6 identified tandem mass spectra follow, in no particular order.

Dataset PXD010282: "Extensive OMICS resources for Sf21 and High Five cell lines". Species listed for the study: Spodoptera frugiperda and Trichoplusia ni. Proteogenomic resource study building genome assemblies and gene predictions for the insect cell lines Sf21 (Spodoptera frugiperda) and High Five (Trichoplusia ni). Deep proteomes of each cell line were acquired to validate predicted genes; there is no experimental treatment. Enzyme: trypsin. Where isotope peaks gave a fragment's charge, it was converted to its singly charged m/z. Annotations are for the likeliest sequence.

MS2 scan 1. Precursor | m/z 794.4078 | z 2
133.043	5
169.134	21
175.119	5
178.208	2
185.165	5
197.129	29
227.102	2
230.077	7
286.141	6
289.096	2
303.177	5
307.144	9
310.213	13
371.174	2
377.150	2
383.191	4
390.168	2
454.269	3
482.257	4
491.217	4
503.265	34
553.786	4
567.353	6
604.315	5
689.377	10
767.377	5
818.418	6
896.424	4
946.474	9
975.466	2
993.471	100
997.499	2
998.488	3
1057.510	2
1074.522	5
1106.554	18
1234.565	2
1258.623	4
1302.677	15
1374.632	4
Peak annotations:
993.47,y8
503.27,y4
197.13,internal-PV
169.13,internal-PV-28
1106.55,y9
1302.68,y11
310.21,internal-LPV
307.14,y2
286.14,b3
767.38,y6
604.32,y5
133.04,C(cam) immonium
482.26,b5
491.22,internal-PEYT
553.79,y9^2+
896.42,y7
383.19,b4
454.27,a5
227.10,internal-PE
975.47,y8-18
390.17,internal-PEY
Proposed peptide: DGLPVLPEYTPVC(cam)K (prob. 99%)
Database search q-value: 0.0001

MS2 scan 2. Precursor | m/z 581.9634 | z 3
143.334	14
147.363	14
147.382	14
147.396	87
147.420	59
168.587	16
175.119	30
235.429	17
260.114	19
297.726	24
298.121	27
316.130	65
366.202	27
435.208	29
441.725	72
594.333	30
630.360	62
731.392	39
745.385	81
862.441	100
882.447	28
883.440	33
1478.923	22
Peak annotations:
862.44,b7
745.39,y7
441.73,y8^2+
630.36,y6
731.39,b6
175.12,y1
594.33,b5
882.45,y8
366.20,b6^2+
Proposed peptide: (ac)-AVRPQHMHDGGIVER (prob. 90%)
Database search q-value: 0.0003

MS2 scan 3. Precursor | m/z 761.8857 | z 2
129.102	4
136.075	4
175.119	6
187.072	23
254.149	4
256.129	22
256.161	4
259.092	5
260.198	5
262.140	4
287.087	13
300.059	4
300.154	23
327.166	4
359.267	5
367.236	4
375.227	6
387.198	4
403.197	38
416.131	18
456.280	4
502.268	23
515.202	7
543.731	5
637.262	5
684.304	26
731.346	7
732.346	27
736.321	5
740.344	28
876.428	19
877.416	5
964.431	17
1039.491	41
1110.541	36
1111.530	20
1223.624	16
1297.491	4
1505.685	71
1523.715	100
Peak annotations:
1039.49,y9
1110.54,y10
187.07,b2
300.15,b3
876.43,y8
1223.62,y11
375.23,y3
262.14,y2
129.10,y1-18
136.08,Y immonium
456.28,y4-18
Proposed peptide: EGIIAYSDEAVLDK (prob. 99%)
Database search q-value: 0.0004

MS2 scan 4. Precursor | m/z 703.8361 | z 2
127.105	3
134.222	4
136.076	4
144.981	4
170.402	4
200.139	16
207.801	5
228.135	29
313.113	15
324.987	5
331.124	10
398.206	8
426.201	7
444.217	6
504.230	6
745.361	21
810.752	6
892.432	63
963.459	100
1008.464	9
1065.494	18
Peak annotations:
963.46,y8
892.43,y7
228.14,internal-NI
745.36,y6
200.14,internal-NI-28
313.11,b3-18
331.12,b3
426.20,b4-18
444.22,b4
Proposed peptide: ESNIAFQNEQAR (prob. 90%)
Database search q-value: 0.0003

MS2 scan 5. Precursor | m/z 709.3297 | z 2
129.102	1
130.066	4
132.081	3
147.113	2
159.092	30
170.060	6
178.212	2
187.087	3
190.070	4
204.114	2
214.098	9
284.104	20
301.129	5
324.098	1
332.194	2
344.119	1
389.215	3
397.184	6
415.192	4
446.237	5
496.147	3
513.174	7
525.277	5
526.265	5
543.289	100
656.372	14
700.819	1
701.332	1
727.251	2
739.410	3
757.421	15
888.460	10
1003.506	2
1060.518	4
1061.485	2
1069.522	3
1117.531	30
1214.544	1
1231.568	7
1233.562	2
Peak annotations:
543.29,y6
159.09,W immonium
1117.53,y12
284.10,b2-17
757.42,y8
656.37,y7
888.46,y9
513.17,b5-17
1231.57,y13
397.18,internal-PGGGQ
301.13,b2
446.24,y5
526.27,y6-17
1060.52,y11
739.41,y8-18
389.22,y4
332.19,y3
147.11,y1
129.10,y1-18
700.82,p-17^2+
1214.54,y13-17
344.12,internal-NGGD
Proposed peptide: WNGGDMTLPGGGQK (prob. 99%)
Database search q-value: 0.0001

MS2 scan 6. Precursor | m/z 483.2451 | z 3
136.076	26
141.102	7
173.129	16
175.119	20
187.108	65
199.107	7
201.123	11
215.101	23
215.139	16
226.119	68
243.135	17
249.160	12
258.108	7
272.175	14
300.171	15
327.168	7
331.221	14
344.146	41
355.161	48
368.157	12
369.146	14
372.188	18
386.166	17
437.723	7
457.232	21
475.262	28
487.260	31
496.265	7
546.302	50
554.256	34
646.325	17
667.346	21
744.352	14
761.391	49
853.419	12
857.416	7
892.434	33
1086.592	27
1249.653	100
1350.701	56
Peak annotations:
187.11,a2
546.30,y5
761.39,y7
344.15,b3
892.43,y8
475.26,y4
215.10,b2
457.23,b4
175.12,y1
372.19,y7-18^2+
Proposed peptide: DVEIVMSQANVSR (prob. 99%)
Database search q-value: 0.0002